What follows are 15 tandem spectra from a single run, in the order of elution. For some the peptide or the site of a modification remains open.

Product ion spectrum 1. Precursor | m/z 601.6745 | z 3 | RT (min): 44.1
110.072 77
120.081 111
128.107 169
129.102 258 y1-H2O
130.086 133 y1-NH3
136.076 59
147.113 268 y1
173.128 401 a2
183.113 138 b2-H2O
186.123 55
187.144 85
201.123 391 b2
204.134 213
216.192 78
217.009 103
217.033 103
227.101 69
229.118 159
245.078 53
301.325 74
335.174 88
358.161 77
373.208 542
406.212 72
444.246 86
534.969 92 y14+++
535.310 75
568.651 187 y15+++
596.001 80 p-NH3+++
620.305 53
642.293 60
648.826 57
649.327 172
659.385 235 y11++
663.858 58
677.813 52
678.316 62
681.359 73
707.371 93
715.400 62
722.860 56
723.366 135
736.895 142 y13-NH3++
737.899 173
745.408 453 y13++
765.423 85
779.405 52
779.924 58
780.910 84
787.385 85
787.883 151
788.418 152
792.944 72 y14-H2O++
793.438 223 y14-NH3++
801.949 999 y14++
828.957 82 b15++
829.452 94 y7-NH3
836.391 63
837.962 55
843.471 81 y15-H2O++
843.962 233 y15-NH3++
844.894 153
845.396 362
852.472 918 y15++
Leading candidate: VTLGDTLTRRSISQQK 90%
Neutral mass: 1802.002 Da
Order not shown by the fragments: G4-D5, T6-Q15

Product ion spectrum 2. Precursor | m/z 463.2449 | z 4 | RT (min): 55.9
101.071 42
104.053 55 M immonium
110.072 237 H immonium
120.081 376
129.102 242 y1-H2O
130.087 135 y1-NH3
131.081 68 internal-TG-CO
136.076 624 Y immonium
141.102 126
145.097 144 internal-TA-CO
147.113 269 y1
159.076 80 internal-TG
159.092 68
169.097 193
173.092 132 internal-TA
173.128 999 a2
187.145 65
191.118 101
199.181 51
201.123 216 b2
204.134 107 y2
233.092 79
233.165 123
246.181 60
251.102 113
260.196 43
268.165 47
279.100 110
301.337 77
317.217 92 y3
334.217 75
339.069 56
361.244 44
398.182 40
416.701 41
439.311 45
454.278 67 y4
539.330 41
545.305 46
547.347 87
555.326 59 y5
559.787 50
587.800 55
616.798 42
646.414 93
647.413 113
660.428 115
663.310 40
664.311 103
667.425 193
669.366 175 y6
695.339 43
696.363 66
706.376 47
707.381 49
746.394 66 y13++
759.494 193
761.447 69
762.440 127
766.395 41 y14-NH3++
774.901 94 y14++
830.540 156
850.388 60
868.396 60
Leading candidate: SLTGTARYMSINTHLGK 99%
Neutral mass: 1848.950 Da
Order not shown by the fragments: S1-L2, T5-I11

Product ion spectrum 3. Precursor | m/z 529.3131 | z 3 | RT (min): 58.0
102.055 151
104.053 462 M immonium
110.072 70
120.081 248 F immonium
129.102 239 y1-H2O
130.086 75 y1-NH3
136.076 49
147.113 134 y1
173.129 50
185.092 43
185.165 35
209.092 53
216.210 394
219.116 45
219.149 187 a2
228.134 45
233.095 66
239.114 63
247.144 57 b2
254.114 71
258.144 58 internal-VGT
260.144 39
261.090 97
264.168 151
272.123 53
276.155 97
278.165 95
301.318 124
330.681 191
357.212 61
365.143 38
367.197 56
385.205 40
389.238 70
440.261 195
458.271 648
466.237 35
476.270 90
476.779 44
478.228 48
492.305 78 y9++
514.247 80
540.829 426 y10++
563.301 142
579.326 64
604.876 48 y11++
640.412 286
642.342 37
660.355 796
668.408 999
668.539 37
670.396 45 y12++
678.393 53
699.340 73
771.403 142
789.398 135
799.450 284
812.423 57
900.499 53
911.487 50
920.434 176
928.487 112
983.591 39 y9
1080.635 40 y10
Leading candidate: FVMKPPQVVRVGTK 90%
Neutral mass: 1584.917 Da
Order not shown by the fragments: F1-V2, P6-T13

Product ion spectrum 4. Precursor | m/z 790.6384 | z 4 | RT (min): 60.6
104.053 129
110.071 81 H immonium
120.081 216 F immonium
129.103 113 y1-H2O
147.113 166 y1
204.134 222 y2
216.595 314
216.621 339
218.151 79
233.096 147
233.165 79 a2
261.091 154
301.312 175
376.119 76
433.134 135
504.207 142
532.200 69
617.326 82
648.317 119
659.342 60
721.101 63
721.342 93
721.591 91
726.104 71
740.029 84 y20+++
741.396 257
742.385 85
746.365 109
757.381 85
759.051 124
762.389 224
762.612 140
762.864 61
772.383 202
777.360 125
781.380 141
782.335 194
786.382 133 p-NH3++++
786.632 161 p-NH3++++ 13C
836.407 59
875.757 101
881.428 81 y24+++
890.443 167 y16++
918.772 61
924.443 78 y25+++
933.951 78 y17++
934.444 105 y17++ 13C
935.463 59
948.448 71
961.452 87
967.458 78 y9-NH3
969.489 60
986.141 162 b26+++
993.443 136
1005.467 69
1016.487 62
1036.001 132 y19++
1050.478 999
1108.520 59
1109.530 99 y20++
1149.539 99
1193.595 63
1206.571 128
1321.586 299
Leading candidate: LFQEHSSIFGFSVSHTTRNPRPGEEDGK 90%
Neutral mass: 3158.524 Da
Order not shown by the fragments: L1-Q3, H5-I8, G10-F11, V13-D26
Apparently also in the isolation window: MEDGVGCLETAEEAK, 2+, precursor 791.34. Ions: 218.151 = y2 | 261.091 = b2 | 376.119 = b3 | 648.317 = y6 | 777.360 = y7 | 1050.478 = y10 | 1149.539 = y11 | 1206.571 = y12 | 1321.586 = y13

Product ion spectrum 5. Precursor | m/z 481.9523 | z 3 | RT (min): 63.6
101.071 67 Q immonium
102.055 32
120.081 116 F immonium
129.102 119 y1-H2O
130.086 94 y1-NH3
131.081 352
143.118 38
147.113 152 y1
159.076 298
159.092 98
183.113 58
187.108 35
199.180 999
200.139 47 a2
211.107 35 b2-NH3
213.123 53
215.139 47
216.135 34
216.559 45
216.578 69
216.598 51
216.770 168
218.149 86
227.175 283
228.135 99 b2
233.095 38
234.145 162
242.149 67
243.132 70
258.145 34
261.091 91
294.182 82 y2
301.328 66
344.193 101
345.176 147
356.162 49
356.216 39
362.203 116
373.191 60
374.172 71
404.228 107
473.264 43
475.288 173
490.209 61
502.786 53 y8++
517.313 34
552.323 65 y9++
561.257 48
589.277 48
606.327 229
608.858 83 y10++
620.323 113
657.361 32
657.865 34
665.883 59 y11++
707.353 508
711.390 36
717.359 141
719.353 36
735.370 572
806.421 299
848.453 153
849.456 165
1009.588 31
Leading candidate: LNLVQRNVNVFK 90%
Neutral mass: 1442.835 Da
Order not shown by the fragments: Q5-V10
Apparently also in the isolation window: SAVSCLWAK, 2+, precursor 482.75. Ions: 159.076 = b2 | 218.149 = y2 | 258.145 = b3 | 345.176 = b4 | 404.228 = y3 | 517.313 = y4 | 620.323 = y5 | 707.353 = y6 | 806.421 = y7

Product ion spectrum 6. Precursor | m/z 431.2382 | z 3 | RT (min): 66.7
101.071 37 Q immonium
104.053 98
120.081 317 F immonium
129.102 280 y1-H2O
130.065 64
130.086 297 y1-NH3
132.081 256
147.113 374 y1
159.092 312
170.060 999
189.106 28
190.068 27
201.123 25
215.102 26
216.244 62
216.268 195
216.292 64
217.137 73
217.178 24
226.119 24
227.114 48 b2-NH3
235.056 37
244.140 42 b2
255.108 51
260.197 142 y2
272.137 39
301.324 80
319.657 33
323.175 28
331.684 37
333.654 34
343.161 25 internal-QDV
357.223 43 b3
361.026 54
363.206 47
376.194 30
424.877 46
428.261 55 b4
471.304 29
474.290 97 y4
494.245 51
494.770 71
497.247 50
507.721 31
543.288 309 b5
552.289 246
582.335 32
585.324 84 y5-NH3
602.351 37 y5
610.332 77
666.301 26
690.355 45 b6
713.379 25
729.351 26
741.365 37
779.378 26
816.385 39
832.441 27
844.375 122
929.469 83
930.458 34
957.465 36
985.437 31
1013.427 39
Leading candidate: SRIADFQDVLK 99%
Neutral mass: 1290.693 Da
Order not shown by the fragments: S1-R2, D8-V9

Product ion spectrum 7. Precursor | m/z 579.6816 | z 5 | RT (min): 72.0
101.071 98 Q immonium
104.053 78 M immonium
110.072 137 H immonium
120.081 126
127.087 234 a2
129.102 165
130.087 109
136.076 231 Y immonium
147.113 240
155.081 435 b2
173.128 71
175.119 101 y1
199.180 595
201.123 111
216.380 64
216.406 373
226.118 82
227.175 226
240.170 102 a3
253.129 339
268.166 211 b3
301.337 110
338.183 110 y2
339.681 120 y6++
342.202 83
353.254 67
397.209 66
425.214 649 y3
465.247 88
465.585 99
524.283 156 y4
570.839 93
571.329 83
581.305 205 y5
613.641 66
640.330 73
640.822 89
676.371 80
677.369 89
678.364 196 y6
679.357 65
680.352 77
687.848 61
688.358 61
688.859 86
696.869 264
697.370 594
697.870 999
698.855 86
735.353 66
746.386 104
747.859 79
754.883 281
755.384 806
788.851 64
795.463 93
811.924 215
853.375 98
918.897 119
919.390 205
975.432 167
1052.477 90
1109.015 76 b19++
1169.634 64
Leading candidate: GPILMELQTYRYHGHSMSDPGVSYR 90%
Neutral mass: 2893.372 Da
Order not shown by the fragments: G1-P2, L4-D19

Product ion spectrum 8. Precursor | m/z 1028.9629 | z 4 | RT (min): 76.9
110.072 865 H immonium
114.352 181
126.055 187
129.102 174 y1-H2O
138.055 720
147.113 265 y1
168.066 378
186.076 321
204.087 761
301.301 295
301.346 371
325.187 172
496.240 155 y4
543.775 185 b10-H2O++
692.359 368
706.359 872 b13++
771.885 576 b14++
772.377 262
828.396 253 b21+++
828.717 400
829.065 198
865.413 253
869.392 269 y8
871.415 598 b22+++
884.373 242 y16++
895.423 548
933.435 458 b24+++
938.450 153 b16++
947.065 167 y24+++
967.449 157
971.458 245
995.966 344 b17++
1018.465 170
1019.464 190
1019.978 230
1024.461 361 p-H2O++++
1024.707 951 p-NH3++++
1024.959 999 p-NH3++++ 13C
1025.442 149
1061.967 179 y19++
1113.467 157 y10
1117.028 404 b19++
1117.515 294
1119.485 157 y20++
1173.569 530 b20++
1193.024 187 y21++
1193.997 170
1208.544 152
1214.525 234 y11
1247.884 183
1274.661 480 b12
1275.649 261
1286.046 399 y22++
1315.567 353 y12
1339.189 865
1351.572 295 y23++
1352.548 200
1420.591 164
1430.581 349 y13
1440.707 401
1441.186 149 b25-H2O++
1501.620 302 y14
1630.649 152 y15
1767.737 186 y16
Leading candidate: TGTLTQNRMTVAHMWFDNQIHEADTTEDQSGTSFDK 90%
Neutral mass: 4111.822 Da
Order not shown by the fragments: T1-A12, N18-Q19, E27-D28, Q29-T32, S33-D35

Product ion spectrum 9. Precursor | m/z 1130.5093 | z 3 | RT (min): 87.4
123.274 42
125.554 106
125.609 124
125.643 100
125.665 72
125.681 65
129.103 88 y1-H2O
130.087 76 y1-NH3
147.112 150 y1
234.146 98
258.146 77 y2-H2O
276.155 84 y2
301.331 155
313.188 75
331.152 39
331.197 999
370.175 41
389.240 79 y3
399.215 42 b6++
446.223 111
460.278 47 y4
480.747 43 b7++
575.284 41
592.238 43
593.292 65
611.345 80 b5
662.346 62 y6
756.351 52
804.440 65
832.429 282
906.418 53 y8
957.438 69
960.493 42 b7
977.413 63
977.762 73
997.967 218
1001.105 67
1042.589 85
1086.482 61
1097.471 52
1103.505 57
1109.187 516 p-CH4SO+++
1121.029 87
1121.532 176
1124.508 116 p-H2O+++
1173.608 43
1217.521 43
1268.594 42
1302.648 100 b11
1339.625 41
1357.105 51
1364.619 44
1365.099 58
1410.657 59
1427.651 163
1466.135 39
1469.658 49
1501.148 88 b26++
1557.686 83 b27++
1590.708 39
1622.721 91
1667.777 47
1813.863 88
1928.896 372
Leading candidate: RAFVHWYVGEGM(ox)EEGEFSEAREDMAALEK 75%; else RAFVHWYVGEGMEEGEFSEAREDM(ox)AALEK 15%
These differ only in where the modification sits.
Neutral mass: 3388.506 Da
Apparently also in the isolation window: YREVNGLPIMESNYFDPSK, 2+, precursor 1130.04. Ions: 234.146 = y2 | 331.197 = y3 | 446.223 = y4 | 593.292 = y5 | 832.429 = b7 | 957.438 = y8 | 1086.482 = y9 | 1173.608 = b10 | 1217.521 = y10 | 1427.651 = y12 | 1813.863 = b15 | 1928.896 = b16

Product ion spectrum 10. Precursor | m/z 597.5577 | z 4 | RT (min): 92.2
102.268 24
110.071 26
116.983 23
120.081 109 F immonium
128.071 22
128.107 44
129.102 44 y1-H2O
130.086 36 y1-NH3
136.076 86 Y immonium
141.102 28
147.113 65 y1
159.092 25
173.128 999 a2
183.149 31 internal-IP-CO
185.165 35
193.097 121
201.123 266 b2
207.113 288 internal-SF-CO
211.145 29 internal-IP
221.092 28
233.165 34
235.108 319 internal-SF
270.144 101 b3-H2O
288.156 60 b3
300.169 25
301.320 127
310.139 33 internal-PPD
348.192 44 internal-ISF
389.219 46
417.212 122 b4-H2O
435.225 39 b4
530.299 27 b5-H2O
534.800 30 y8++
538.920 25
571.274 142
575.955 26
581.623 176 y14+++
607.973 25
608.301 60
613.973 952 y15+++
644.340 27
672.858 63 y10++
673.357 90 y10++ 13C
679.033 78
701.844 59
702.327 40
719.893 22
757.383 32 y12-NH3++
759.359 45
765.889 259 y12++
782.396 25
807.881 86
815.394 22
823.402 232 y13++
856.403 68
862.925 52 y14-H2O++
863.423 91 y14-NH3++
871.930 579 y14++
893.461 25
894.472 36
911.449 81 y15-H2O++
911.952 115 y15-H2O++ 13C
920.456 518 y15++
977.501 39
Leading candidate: SISFIPPDGEFELMRYRTTK 99%
Neutral mass: 2386.202 Da
Order not shown by the fragments: S1-I2, G9-E10, F11-E12, L13-T19

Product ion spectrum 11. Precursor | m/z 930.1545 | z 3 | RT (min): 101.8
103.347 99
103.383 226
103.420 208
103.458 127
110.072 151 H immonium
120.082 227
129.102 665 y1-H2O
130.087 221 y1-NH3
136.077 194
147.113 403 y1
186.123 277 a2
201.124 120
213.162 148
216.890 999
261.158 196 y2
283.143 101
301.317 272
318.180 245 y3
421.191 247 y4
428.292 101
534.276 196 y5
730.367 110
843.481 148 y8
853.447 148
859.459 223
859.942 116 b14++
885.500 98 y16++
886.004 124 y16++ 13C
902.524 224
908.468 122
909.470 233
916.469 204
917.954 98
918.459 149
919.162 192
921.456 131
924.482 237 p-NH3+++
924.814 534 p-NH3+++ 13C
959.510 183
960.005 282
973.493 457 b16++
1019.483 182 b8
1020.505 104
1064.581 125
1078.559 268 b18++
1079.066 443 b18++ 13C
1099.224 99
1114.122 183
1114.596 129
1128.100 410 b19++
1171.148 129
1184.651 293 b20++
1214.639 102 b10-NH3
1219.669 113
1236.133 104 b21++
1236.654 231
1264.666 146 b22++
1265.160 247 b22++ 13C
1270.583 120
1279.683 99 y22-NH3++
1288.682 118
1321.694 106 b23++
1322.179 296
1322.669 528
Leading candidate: NVPNWHRDLVRVCENIPIVLCGNK 90%
Neutral mass: 2787.442 Da
Order not shown by the fragments: N1-D8, L9-E14, N15-I16, P17-I18

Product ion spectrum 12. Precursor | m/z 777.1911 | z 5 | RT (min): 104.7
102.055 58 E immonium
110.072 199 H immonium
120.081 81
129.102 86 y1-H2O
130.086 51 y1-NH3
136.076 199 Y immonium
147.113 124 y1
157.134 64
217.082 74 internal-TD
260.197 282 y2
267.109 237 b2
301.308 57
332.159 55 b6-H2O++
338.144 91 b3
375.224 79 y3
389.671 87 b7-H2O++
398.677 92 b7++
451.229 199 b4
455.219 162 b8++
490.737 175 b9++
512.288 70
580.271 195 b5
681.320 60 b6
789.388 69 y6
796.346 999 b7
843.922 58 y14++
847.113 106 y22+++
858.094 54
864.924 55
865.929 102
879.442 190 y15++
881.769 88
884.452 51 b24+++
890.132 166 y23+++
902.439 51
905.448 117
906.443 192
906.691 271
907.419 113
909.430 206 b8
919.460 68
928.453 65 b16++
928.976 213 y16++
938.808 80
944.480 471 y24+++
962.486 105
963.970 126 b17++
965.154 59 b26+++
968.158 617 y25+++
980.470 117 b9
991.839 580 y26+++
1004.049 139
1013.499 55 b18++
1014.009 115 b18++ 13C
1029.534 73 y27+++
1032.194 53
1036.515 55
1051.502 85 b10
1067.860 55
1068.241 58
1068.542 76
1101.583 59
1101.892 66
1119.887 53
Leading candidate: HEAIETDIAAYEERVQAVVAVARELEAENYHDIK 99%
Neutral mass: 3880.919 Da
Order not shown by the fragments: H1-E2, E13-Q16, V21-E24, L25-E26, A27-E28, N29-H31

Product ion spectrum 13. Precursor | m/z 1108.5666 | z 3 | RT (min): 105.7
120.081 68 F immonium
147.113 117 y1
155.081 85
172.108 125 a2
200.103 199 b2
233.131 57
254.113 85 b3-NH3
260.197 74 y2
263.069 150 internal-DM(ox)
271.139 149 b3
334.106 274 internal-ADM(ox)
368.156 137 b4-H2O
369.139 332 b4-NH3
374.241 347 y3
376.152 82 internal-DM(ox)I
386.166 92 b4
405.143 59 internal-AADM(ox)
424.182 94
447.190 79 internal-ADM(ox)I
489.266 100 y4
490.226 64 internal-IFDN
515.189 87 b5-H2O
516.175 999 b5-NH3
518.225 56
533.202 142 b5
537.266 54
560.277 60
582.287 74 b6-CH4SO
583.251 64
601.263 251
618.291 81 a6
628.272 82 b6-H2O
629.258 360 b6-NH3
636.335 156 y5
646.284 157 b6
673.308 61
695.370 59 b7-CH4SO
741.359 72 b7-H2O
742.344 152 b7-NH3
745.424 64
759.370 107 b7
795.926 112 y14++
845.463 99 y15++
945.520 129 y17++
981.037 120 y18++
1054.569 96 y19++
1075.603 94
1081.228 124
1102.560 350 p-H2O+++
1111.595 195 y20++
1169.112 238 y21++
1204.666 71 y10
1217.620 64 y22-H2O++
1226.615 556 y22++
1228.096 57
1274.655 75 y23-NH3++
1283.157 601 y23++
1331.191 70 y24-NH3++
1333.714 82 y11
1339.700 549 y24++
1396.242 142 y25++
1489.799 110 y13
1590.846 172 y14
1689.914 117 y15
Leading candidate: QAADM(ox)ILLDDNFASIVTGVEEGRLIFDNLK 99%
Neutral mass: 3322.678 Da
Order not shown by the fragments: Q1-A2, S14-I15, G18-V19, E21-I25

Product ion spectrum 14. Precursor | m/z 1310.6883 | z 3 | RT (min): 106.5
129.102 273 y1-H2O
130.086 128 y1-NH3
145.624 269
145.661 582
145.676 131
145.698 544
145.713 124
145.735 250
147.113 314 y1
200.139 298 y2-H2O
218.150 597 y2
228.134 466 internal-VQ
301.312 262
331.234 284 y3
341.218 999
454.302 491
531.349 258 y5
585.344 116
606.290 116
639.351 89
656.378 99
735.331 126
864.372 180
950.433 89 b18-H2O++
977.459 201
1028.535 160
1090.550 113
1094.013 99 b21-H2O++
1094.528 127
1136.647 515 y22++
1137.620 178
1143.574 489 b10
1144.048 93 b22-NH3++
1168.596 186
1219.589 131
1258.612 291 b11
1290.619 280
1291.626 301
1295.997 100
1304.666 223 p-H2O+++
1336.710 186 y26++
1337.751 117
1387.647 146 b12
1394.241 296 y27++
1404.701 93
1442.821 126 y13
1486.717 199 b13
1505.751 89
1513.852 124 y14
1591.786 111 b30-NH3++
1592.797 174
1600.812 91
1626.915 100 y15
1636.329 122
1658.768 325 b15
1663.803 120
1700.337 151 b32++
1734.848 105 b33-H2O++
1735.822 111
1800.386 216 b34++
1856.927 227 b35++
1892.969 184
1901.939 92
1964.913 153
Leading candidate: VLVDMSRVQDDEVGDGTTSVTVLAAELLREAESLIAK 90%
Neutral mass: 3929.043 Da
Order not shown by the fragments: V1-D10, G14-D15, G16-V22, A25-E32, S33-L34

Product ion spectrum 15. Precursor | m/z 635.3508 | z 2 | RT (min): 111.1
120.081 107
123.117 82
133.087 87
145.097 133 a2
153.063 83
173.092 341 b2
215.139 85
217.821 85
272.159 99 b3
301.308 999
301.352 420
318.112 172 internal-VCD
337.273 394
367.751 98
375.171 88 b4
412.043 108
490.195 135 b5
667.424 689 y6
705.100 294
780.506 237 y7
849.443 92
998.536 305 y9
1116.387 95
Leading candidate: TAVCDIPPRGLK 90%
Neutral mass: 1268.687 Da
Order not shown by the fragments: T1-A2, P7-K12

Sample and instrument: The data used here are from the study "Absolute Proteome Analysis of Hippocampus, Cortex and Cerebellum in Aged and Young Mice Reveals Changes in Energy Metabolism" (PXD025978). The sample material stems from Mus musculus. Experimental condition: strain: C57BL/10J; extract: SDS lysate, MED FASP LysC and trypsin digest. Digestion: trypsin. The instrument was Q Exactive HF, and the fragmentation method was HCD.